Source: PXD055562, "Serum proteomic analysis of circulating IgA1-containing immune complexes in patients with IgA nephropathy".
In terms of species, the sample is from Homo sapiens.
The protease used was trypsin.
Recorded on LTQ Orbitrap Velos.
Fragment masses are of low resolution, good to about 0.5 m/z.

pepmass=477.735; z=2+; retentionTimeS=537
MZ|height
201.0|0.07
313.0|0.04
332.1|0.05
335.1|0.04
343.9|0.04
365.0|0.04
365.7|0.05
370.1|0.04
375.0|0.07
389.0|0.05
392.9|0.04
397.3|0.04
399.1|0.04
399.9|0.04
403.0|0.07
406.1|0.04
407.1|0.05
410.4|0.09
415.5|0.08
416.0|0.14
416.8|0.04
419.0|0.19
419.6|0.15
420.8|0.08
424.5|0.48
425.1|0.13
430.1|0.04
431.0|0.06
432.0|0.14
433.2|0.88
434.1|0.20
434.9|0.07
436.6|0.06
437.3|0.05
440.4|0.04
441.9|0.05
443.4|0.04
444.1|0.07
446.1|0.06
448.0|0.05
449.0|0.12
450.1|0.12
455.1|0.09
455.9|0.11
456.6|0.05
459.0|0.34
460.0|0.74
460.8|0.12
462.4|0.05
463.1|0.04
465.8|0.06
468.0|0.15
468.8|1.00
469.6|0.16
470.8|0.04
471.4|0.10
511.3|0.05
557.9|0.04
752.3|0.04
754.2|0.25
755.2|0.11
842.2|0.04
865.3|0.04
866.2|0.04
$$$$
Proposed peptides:
1. LSNENHGIA (confidence 95%)
Modified residues: none
Chemical formula: C39H63N13O15
Calculated mass: 953.4567 Da
Intensity explained: 32%
Bond coverage: 5 of 8
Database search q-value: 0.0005
From protein: Inter-alpha-trypsin inhibitor heavy chain H2 (ITIH2, P19823)
Residues: 465-473
Observed mass: 953.455 Da
Order not fixed by the main ion series: L1-S2, N3-E4, H6-G7
Assigned peaks:
- b2, 201.0
- y4, 397.3
- b8²⁺, 433.2
- b4, 444.1
- p-H2O²⁺, 468.8
- y5, 511.3
- b7, 752.3
- y7, 754.2
- y7 isotope, 755.2
- b8, 865.3